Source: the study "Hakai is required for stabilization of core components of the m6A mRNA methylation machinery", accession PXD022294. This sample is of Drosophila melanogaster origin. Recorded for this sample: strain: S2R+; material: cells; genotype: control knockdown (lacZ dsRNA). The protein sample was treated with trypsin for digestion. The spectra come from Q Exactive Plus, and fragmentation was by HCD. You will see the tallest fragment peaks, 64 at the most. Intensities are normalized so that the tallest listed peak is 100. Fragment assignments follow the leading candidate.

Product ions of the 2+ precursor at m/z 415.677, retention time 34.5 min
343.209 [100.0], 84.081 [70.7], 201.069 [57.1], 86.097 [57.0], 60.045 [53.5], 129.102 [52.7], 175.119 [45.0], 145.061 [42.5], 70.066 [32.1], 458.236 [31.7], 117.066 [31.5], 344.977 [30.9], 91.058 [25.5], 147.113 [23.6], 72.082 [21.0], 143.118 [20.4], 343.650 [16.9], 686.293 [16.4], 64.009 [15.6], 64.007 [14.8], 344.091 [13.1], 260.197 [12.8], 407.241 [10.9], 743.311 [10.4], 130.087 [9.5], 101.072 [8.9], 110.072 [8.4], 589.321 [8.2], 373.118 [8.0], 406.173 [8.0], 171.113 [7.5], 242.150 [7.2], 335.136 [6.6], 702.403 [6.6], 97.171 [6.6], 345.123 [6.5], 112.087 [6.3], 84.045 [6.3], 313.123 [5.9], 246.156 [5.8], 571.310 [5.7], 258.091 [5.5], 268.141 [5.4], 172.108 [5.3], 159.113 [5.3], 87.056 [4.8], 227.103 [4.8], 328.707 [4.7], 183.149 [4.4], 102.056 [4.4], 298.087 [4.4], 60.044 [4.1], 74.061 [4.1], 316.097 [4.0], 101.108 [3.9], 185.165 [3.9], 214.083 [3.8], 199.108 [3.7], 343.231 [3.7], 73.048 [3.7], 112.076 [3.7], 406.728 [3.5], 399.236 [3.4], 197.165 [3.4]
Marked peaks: 60.044 (a1); 70.066 (imm(P)); 112.087 (imm(R-NH3)); 117.066 (a2); 145.061 (b2); 175.119 (y1); 246.156 (y2); 335.136 (y5-NH3++); 343.209 (y3); 343.650 (y5++); 345.123 (a3); 373.118 (b3); 458.236 (y4); 686.293 (y5); 743.311 (y6)
Putative peptide: SGC[Nethylmaleimide]DPAR (confidence 0.99)
Modified residues: N-ethylmaleimide on C3 | Elemental formula: C32H51N11O13S | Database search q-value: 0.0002 | Source protein: Filamin-A (cher, Q9VEN1) | Species: Drosophila melanogaster | Stretches of unproven order: none